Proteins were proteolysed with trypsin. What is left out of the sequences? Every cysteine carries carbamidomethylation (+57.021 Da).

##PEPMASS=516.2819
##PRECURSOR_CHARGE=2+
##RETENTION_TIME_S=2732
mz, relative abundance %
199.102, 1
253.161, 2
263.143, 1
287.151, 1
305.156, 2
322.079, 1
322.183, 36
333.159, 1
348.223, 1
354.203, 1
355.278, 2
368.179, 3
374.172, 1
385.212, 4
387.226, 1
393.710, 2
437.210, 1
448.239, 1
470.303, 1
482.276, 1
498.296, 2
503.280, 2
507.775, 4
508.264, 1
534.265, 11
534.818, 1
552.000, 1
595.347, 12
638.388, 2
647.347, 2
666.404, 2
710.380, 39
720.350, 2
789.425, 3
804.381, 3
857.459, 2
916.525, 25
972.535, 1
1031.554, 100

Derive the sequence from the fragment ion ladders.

A precursor at m/z 516.2819 with charge 2+ means a neutral mass of 1030.549 Da.

y series read C-terminus first; origin at water plus a proton (19.018):
y2 322.183: +303.165 = a gap (could be F + R, in either order)
y3 437.210: +115.027 = D
y4 534.265: +97.055 = P
y5 647.347: +113.082 = L/I
y7 916.525: +269.178 = a gap (could be L/I + R, in either order)
Subtracting the last y ion from MH+: 115.03 = D

b fragments, read from the N-terminus, starting with one proton (1.007):
b 385.212: +384.205 = a gap that this step does not resolve
b 498.296: +113.084 = L/I
b 595.347: +97.051 = P
b 710.380: +115.033 = D
b 857.459: +147.079 = F
MH+ - H2O - last b ion: 156.09 = R

These steps get as far as D<gap 269.178>LPDFR, leaving the gaps open. Read L as L or I.

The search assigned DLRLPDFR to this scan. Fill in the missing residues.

The gap of 269.178 is LR, calculated 269.185.
Whole peptide: calculated 1030.556 Da, measured 1030.549.

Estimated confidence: 99%
Annotated peaks: {"1031.554": "precursor", "710.380": "b6", "322.183": "y2", "916.525": "y7", "595.347": "b5", "534.265": "y4", "507.775": "precursor-NH3++", "385.212": "b3", "857.459": "b7", "305.156": "y2-NH3", "647.347": "y5", "498.296": "b4", "393.710": "y6-NH3++", "470.303": "a4", "437.210": "y3"}